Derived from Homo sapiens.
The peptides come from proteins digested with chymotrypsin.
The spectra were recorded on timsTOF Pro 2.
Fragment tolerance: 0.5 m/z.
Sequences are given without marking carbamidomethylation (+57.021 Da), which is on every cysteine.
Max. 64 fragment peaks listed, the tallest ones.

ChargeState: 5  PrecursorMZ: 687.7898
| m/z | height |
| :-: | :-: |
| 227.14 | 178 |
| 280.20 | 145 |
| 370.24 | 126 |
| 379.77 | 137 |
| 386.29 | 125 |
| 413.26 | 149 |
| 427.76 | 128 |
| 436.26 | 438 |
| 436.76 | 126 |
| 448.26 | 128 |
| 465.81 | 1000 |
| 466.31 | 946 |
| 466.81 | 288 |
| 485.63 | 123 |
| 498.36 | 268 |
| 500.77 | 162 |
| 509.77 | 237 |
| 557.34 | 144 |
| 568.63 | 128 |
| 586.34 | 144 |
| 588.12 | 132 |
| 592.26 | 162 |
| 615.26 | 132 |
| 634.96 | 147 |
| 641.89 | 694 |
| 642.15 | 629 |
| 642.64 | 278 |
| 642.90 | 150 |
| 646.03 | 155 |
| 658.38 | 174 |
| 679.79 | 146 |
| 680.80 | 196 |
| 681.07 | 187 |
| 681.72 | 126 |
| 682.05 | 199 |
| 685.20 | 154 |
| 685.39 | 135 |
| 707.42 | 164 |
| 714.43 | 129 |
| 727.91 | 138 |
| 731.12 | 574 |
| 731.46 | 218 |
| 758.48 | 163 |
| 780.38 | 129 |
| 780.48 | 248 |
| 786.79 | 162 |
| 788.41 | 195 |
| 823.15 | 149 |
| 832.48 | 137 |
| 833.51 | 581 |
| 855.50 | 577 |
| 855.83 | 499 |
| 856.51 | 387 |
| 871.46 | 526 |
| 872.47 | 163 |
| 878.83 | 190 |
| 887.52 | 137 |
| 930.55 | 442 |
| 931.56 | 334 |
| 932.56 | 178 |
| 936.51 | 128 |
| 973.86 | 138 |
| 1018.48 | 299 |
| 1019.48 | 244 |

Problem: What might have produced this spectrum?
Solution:
1. SPRSKESVPEFPLSPPKKKDLSLEEIQKKL (0.99)

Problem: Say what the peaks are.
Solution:
370.24	y3-H2O
436.26	b8^2
498.36	y4-H2O
685.20	b6
727.91	b13^2
731.12	y19^3
758.48	y6
780.38	y20^3
855.50	y22^3
871.46	b8
872.47	b8 isotope
887.52	y7

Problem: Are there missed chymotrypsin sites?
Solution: The missed-cleavage count is 3, with no cut after L13, L21 and L23.